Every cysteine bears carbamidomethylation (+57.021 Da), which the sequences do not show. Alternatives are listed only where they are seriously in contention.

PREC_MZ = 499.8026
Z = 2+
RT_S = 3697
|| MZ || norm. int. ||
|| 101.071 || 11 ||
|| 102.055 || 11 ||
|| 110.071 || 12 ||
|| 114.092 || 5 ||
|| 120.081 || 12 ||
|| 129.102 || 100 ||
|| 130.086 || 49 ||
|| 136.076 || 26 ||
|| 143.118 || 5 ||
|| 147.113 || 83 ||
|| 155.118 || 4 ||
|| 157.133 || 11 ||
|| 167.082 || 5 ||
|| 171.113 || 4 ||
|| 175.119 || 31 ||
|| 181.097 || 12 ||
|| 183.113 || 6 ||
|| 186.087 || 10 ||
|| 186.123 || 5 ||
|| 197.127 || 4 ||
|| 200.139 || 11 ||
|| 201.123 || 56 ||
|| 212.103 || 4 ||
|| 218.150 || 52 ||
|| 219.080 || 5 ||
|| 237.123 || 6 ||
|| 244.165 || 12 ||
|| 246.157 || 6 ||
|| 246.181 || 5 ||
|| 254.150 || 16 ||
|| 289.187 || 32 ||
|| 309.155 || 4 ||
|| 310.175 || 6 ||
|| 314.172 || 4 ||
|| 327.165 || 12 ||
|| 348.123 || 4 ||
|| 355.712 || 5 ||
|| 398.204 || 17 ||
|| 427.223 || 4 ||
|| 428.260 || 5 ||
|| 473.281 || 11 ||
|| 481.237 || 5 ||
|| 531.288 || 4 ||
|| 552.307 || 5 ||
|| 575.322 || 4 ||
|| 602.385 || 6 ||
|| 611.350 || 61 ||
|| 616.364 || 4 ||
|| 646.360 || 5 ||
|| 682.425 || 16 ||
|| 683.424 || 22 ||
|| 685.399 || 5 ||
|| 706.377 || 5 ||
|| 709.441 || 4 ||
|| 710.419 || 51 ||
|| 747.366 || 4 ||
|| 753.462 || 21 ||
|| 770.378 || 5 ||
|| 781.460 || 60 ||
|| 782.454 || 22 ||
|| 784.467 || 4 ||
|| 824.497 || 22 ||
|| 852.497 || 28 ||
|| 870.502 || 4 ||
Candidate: (ac)-RALDLVAAK
Probability correct: 80%
Neutral mass: 997.591 Da
Ion assignments: y1-H2O 129.10; y1-NH3 130.09; int VA-CO 143.12; y1 147.11; int VA 171.11; y2-H2O 200.14; y2-NH3 201.12; y2 218.15; y3 289.19; b6(2+) 355.71; b4-NH3 481.24; b5 611.35; y6 616.36; a6 682.43; b6 710.42; a7 753.46; b7 781.46; a8 824.50; b8 852.50

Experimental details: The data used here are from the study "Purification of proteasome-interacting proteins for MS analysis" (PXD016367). Sample from Homo sapiens. Experimental condition: strain: HCT116; material: cells; genotype: PSMD6-EGFP-3xFLAG knock-in (homozygous); treatment: formaldehyde cross-linking 0.2%; extract: anti-FLAG pull-down, FLAG peptide elution. Protease: trypsin. Spectra were recorded on Q Exactive using HCD fragmentation.